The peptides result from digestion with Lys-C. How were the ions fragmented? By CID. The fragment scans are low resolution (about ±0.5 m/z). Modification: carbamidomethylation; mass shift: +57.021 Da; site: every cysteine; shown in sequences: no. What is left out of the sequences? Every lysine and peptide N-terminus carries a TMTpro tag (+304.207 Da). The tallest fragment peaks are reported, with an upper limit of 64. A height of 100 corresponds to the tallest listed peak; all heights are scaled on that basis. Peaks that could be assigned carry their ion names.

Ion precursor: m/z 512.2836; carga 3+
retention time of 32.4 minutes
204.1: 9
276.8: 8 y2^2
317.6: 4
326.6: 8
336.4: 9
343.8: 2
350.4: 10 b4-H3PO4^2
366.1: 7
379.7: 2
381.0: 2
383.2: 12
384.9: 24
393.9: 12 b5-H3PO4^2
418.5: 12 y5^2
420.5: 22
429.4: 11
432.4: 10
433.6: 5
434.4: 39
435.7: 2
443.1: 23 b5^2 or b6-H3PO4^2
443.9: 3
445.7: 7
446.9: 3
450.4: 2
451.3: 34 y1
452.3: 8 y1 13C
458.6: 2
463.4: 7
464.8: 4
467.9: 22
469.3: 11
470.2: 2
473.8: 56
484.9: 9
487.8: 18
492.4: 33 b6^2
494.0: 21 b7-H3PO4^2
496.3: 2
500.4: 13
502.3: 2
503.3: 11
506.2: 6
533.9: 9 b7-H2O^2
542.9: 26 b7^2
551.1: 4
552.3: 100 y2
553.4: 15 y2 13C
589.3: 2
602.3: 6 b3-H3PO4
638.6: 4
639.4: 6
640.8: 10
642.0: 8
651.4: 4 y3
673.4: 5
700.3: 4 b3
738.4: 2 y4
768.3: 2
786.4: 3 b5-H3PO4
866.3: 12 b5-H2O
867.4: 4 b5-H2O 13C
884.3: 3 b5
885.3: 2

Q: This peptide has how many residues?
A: Peptide length = 8 residues.

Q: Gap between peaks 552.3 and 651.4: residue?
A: Observed 99.1, residue mass 99.1, matched to valine (V).

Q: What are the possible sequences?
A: DIS[+79.9663]PSVTK
Conf.: very strong